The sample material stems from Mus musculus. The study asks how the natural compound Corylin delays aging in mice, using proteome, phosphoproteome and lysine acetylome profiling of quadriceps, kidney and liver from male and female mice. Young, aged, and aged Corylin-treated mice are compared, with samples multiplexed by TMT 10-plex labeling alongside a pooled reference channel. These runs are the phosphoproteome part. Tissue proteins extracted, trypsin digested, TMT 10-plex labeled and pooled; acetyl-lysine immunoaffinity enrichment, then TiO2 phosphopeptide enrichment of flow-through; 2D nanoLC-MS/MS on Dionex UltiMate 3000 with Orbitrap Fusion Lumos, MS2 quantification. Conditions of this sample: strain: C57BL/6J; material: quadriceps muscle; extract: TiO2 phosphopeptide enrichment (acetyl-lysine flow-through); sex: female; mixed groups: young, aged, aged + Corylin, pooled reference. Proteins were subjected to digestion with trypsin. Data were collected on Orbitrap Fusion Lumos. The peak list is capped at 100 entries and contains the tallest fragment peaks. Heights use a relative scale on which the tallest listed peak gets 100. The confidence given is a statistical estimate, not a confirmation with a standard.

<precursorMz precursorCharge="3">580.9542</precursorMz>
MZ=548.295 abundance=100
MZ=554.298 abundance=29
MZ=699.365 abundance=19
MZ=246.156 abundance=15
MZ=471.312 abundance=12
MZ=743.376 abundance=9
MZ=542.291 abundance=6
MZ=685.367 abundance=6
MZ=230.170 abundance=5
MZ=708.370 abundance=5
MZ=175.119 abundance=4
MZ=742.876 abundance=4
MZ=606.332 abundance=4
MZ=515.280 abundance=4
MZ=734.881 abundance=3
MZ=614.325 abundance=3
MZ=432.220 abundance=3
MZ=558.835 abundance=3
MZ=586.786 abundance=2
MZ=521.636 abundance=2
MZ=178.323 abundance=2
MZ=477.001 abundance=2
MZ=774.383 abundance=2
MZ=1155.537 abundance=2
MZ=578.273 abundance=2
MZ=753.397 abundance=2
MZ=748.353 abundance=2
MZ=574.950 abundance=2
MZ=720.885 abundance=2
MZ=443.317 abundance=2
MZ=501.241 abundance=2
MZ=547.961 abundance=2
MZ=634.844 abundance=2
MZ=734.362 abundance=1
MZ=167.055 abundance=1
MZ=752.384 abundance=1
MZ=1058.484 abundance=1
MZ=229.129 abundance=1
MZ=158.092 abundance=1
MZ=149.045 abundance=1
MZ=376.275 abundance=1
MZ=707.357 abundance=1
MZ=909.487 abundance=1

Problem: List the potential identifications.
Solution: (ac)-AK(tmt)PC(mmts)GVRLS(ph)GEAR [0.99]

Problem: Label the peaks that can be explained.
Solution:
- y1-NH3, 158.092
- y1, 175.119
- y2-NH3, 229.129
- cleaved tag, 230.170
- y2, 246.156
- y4, 432.220
- a2, 443.317
- b2, 471.312
- y5-H3PO4, 501.241
- b7++, 515.280
- precursor-H3PO4+++, 548.295
- precursor-H2O+++, 574.950
- y11-H3PO4++, 586.786
- b9-H3PO4++, 606.332
- y6-H3PO4, 614.325
- b10-H3PO4++, 634.844
- b12-H3PO4++, 734.881
- b11++, 748.353
- b5, 774.383

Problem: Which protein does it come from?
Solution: Proteasome activator complex subunit 2 (Psme2, P97372), residues 2 to 14.

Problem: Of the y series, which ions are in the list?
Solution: y1, y2 and y4.

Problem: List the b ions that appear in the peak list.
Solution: b2, b5, b7 and b11.